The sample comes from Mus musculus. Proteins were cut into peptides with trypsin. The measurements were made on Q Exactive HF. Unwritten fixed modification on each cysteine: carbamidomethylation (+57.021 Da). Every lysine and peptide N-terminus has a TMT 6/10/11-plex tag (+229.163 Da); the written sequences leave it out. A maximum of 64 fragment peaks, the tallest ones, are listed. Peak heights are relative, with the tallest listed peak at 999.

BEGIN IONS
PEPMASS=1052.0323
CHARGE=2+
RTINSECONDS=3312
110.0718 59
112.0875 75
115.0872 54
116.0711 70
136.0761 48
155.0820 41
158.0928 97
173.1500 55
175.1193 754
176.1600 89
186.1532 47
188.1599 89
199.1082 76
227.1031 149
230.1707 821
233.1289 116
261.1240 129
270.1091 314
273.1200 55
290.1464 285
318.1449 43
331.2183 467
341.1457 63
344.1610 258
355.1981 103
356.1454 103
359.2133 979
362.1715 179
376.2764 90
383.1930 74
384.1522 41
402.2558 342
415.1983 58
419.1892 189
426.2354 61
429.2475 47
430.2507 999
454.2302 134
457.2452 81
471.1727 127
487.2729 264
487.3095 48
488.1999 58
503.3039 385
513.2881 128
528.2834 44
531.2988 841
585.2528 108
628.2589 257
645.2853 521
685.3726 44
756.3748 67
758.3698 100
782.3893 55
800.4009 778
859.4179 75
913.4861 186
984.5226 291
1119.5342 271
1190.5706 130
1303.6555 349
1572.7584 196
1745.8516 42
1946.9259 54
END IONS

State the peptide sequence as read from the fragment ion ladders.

Precursor at m/z 1052.0323 and 2+, hence neutral mass 2102.050 Da.

The y ladder begins at 19.018 (water plus a proton) and is read from the C-terminus:
y1 175.1193: +156.1015 = R
y2 290.1464: +115.0271 = D
y3 419.1892: +129.0428 = E
y5 645.2853: +226.0961 = a gap, perhaps E + P
y6 758.3698: +113.0845 = L/I
y7 859.4179: +101.0481 = T
y9 1119.5342: +260.1163 = a gap, perhaps L/I + M(+15.99), or P + Y
y10 1190.5706: +71.0364 = A
y11 1303.6555: +113.0849 = L/I
y? 1572.7584: +269.1029 = a gap (residues unknown)
MH+ - last y ion: 530.30 = a gap (residues unknown)

b ladder, read from the N-terminal end, beginning with a proton (1.007):
b1 359.2133: +358.2060 = E with the terminal +229.16
b2 430.2507: +71.0374 = A
b3 531.2988: +101.0481 = T
b5 685.3726: +154.0738 = a gap, perhaps G + P
b6 800.4009: +115.0283 = D
b7 913.4861: +113.0852 = L/I
b8 984.5226: +71.0365 = A

So far the sequence reads EAT[154.0738]DLA[260.1163]TL[226.0961]EDR, with masses in place of the unread parts. L stands for leucine or isoleucine, which have the same mass.

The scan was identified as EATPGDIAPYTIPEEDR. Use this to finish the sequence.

PG accounts for the 154.0738 gap (calc. 154.074).
PY accounts for the 260.1163 gap (calc. 260.116).
PE accounts for the 226.0961 gap (calc. 226.095).
Total: 2102.037 Da calculated, 2102.050 Da from the precursor.

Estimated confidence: very strong
Ion assignments: 430.2507 is b_2; 359.2133 is b_1; 531.2988 is b_3; 230.1707 is cleaved tag; 800.4009 is b_6; 175.1193 is y_1; 645.2853 is y_5; 331.2183 is a_1; 503.3039 is a_3; 1303.6555 is y_11; 402.2558 is a_2; 270.1091 is int PGD; 984.5226 is b_8; 290.1464 is y_2; 1119.5342 is y_9; 344.1610 is int PYT-H2O; 628.2589 is y_5-NH3; 1572.7584 is y_14; 419.1892 is y_3; 913.4861 is b_7; 362.1715 is int PYT; 227.1031 is int PE; 454.2302 is int PGDIA; 1190.5706 is y_10; 261.1240 is int PY; 513.2881 is b_3-H2O; 471.1727 is int PEED; 233.1289 is int PY-CO; 356.1454 is int PEE; 758.3698 is y_6; 158.0928 is y_1-NH3; 199.1082 is int TP; 859.4179 is y_7; 112.0875 is Imm-R-NH3; 383.1930 is int PGDI; 782.3893 is b_6-H2O; 273.1200 is y_2-NH3; 136.0761 is Imm-Y; 685.3726 is b_5; 155.0820 is int PG